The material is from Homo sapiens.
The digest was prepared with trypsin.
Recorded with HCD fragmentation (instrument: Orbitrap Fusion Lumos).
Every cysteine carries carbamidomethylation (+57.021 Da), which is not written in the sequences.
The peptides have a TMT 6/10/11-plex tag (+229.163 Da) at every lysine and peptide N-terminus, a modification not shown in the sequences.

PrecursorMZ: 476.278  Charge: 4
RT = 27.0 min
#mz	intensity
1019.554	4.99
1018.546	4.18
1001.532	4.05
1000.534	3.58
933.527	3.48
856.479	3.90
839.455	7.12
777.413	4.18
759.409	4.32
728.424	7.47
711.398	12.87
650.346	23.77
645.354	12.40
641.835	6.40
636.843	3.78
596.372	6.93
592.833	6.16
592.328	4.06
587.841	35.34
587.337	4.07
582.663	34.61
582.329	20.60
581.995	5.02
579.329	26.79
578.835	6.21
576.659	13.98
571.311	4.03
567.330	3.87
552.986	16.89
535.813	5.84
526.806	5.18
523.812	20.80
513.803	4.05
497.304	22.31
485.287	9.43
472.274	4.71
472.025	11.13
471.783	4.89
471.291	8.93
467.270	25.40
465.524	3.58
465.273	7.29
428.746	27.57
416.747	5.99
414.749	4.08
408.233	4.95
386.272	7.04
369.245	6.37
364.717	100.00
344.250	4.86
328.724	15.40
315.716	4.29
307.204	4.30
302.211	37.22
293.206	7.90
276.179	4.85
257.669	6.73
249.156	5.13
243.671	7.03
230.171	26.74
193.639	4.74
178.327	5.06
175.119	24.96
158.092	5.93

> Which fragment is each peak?
y1-NH3 at 158.092 | y1 at 175.119 | b1^2 at 193.639 | cleaved tag at 230.171 | b2-NH3^2 at 249.156 | b2^2 at 257.669 | y3^2 at 302.211 | b3^2 at 307.204 | b4^2 at 364.717 | b1 at 386.272 | y5-NH3^2 at 408.233 | y5^2 at 416.747 | b5^2 at 428.746 | y6^2 at 467.270 | p-NH3^4 at 472.025 | p-NH3^4+i at 472.274 | b6^2 at 485.287 | b2-NH3 at 497.304 | y7^2 at 523.812 | b7-H2O^2 at 526.806 | b7^2 at 535.813 | b10^3 at 552.986 | y8-H2O^2 at 578.835 | y8-NH3^2 at 579.329 | internal-NDK at 587.337 | y8^2 at 587.841 | b8^2 at 592.833 | b3-NH3 at 596.372 | y9-NH3^2 at 636.843 | b9-NH3^2 at 641.835 | y9^2 at 645.354 | b9^2 at 650.346 | b4-NH3 at 711.398 | b4 at 728.424 | b5-NH3 at 839.455 | b5 at 856.479 | y6 at 933.527

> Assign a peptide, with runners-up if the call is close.
#1 RQVDQLTNDKAR, probability 0.99

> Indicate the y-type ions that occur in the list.
y1, y3, y5, y6, y7, y8 and y9.